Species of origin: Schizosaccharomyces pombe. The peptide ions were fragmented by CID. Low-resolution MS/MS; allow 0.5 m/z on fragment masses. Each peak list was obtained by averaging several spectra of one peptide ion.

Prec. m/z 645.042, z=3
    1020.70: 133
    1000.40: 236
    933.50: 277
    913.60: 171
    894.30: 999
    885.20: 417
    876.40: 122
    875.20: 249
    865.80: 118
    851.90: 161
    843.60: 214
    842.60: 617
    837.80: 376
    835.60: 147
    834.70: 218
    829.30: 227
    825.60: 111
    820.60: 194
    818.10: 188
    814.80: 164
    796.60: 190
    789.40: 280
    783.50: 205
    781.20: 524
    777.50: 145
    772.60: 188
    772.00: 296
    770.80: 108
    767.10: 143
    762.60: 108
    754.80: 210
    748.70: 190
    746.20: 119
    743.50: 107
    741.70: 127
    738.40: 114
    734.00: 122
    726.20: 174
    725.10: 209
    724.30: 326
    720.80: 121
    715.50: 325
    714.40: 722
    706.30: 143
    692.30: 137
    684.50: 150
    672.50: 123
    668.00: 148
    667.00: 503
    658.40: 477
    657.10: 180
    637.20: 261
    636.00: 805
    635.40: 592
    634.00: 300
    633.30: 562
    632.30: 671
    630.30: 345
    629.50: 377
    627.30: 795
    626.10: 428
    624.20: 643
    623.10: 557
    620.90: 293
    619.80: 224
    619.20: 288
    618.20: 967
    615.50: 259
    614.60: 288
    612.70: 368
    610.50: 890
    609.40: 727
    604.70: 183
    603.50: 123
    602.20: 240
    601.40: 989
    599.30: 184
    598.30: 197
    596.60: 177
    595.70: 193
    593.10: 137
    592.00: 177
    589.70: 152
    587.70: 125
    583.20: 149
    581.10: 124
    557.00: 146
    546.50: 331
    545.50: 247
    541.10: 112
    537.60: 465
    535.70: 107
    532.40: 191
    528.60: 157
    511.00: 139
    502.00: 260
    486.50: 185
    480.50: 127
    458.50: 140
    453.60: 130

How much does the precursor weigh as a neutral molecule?
Applying (m/z − 1.00728) × 3 yields 1932.104 Da.

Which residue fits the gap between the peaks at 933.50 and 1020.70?
With a residue mass of 87.03, serine (S) matches the gap of 87.20.

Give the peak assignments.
{"486.50": "y4+", "511.00": "b10++", "546.50": "b11++", "601.40": "y5+", "610.50": "b12++", "667.00": "b13++", "714.40": "y6+", "715.50": "y6+ M+1", "724.30": "b14++", "781.20": "b15++", "818.10": "y15++", "837.80": "b16++", "842.60": "y7+", "843.60": "y7+ M+1", "875.20": "y16++", "894.30": "b17++", "913.60": "y8+", "933.50": "b9+", "1020.70": "b10+"}

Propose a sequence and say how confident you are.
LANTHPSLVSAQLDIILK (almost certain, 99%)

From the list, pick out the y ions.
y4, y5, y6, y7, y8, y15 and y16.

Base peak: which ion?
It is b17++ at m/z 894.30: the first 17 residues (LANTHPSLVSAQLDIIL), charge 2+.

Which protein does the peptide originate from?
AP-3 complex subunit delta (apl5, Q9UTL8), residues 317 to 334.